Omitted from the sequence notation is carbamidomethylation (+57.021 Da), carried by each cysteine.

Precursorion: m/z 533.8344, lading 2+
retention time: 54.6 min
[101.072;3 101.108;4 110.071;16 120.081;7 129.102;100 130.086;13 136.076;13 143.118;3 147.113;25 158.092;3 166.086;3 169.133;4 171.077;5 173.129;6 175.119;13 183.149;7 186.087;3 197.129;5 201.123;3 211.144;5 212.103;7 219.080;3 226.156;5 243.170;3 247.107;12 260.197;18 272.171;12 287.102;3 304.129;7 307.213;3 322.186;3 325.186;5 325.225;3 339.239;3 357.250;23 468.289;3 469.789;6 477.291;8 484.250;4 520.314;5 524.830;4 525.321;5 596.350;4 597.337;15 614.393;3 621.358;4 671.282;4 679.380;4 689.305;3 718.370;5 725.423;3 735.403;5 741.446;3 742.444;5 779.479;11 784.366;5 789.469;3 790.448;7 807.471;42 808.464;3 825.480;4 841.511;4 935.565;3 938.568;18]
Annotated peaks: 807.471 b8+ | 260.197 y2+ | 938.568 y9+ | 597.337 b6+ | 779.479 a8+ | 790.448 b8-NH3+ | 469.789 y9++ | 525.321 p-NH3++ | 325.186 internal PVQ | 742.444 y7+ | 226.156 b2+ | 524.830 p-H2O++ | 841.511 y8+ | 101.108 a1+ | 307.213 b3-H2O+ | 339.239 internal PLK | 243.170 y2-NH3+ | 614.393 y6+ | 325.225 b3+ | 468.289 b9++ | 935.565 b9+ | 789.469 b8-H2O+ | 101.072 imm. Q | 725.423 y7-NH3+
Possible peptides:
1) KPVQSGPLKI: 0.99
Modifications: none
Explained intensity: 33%
Bond coverage: 7 of 9
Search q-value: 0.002
Source protein: MICOS complex subunit Mic60 (Immt, Q8CAQ8)
Position in protein: 102-111
Observed mass: 1065.654 Da
Order not shown by the fragments: S5-G6, P7-L8

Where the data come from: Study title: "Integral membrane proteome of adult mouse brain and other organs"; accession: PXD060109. The sample was prepared from Mus musculus. Conditions of this sample: genotype: wild type; material: spleen; extract: integral membrane fraction (carbonate-extracted); time: adult. Digestion was done with trypsin.